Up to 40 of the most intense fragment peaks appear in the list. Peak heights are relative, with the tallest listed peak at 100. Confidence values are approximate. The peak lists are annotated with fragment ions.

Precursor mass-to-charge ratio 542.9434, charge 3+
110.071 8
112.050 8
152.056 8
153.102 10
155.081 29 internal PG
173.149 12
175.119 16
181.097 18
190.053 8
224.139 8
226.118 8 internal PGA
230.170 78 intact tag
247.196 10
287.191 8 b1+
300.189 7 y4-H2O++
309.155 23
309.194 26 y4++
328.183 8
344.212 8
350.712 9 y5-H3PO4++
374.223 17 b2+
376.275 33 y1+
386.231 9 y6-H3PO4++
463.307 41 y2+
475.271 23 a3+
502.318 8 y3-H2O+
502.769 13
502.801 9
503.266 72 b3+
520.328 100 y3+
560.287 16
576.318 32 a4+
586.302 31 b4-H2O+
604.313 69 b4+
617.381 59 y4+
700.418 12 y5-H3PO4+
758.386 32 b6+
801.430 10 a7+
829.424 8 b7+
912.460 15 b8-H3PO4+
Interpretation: [TMT6plex]-GSETPGAT[Phospho]PGSK[TMT6plex]
Est. probability: 99%
Elemental formula: C60[13C]8H114N15[15N]2O26P | Precursor error: +1.0 ppm | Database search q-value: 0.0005 | Protein: Splicing factor 3B subunit 1 (SF3B1, O75533) | Location: 241-252 | Stretches of unproven order: P5-G6

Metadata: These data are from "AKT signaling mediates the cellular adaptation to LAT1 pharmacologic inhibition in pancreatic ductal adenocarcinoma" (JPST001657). The sample was obtained from Homo sapiens. Cleaved with trypsin. The data come from Q Exactive.